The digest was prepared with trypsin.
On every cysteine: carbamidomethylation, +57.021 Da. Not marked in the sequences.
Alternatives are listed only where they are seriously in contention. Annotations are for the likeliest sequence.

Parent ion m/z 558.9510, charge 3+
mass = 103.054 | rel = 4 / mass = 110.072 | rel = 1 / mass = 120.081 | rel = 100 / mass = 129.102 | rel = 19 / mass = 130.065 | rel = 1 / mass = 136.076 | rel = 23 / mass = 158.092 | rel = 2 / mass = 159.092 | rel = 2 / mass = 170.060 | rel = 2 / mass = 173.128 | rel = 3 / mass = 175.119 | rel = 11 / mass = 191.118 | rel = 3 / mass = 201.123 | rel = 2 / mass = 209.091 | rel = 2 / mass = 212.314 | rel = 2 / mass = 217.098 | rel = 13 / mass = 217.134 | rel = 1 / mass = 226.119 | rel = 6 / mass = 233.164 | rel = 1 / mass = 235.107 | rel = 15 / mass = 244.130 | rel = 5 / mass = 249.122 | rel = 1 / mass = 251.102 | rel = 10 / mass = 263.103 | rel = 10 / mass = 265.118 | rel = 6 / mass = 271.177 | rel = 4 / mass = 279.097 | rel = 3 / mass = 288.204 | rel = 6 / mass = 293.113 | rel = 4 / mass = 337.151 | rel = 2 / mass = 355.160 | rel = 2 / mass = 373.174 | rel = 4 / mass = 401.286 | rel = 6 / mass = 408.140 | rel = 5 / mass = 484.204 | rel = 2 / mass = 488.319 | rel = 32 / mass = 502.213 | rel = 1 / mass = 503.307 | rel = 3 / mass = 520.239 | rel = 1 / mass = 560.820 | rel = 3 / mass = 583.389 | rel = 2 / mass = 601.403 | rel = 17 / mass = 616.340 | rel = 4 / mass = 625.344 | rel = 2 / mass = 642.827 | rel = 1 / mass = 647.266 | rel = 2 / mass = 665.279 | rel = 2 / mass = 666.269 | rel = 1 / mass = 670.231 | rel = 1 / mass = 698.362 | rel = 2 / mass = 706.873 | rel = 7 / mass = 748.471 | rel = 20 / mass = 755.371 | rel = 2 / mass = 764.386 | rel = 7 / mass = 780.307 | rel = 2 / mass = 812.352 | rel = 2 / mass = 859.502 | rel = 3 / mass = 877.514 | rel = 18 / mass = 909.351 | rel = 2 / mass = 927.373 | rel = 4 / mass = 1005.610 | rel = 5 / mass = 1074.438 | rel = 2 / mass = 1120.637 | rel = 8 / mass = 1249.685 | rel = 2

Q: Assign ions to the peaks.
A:
120.081 → imm(F)
136.076 → imm(Y)
158.092 → y1-17
173.128 → int(LS-28)
175.119 → y1
201.123 → int(LS)
235.107 → a2
244.130 → int(DK)
251.102 → int(DY-28)
263.103 → b2
265.118 → int(YE-28)
271.177 → y2-17
279.097 → int(DY)
288.204 → y2
293.113 → int(YE)
355.160 → int(EDK-18)
373.174 → int(EDK)
401.286 → y3
408.140 → int(DYE)
488.319 → y4
502.213 → int(EDKE)
503.307 → y8^2
520.239 → int(DKEF)
560.820 → y9^2
583.389 → y5-18
601.403 → y5
616.340 → y10-18^2
625.344 → y10^2
670.231 → b5
698.362 → y11-17^2
706.873 → y11^2
748.471 → y6
764.386 → y12^2
859.502 → y7-18
877.514 → y7
927.373 → b7
1005.610 → y8
1074.438 → b8
1120.637 → y9
1249.685 → y10

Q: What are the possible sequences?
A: FDYEDKEFLSLLR
ID confidence: 0.99

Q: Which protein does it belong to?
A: Cytochrome P450 2A4 (Cyp2a4, P15392), residues 191 to 203 (not unique: other genes encoding it, 1).

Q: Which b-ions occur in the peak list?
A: b2, b5, b7 and b8.